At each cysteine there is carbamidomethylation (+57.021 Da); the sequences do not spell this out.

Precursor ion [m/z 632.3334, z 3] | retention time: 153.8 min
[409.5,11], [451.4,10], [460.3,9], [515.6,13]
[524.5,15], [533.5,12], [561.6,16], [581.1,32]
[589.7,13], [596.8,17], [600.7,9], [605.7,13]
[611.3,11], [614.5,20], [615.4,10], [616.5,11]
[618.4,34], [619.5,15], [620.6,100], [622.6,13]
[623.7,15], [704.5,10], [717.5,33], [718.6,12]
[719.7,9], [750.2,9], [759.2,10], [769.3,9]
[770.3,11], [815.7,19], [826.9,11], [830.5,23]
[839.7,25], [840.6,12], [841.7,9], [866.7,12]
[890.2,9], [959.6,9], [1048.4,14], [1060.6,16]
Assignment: QNDVQHLTELVEQITK
Chance of being right: 99%
Matched intensity: 38%
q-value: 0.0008
Precursor neutral mass: 1893.978 Da
Residues whose order the peaks leave open: Q1-N2, D3-L7, E12-K16
Peak labels:
[409.5,11] n/a, [451.4,10] n/a, [460.3,9] n/a, [515.6,13] n/a
[524.5,15] b9-H2O^2+, [533.5,12] b9^2+, [561.6,16] n/a, [581.1,32] b10-H2O^2+
[589.7,13] b10^2+ or y15^3+, [596.8,17] n/a, [600.7,9] n/a, [605.7,13] n/a
[611.3,11] n/a, [614.5,20] n/a, [615.4,10] n/a, [616.5,11] n/a
[618.4,34] y5, [619.5,15] y5 isotope, [620.6,100] n/a, [622.6,13] n/a
[623.7,15] n/a, [704.5,10] n/a, [717.5,33] y6, [718.6,12] y6 isotope
[719.7,9] n/a, [750.2,9] n/a, [759.2,10] b13-H2O^2+, [769.3,9] n/a
[770.3,11] n/a, [815.7,19] b14-H2O^2+, [826.9,11] y14^2+, [830.5,23] y7
[839.7,25] n/a, [840.6,12] n/a, [841.7,9] n/a, [866.7,12] n/a
[890.2,9] n/a, [959.6,9] y8, [1048.4,14] n/a, [1060.6,16] y9

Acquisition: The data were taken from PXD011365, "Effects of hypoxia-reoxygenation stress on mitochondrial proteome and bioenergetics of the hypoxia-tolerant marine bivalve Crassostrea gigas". Organism: Magallana gigas. Protease used: trypsin. The spectra were recorded with CID fragmentation. Fragment tolerance: 0.5 m/z.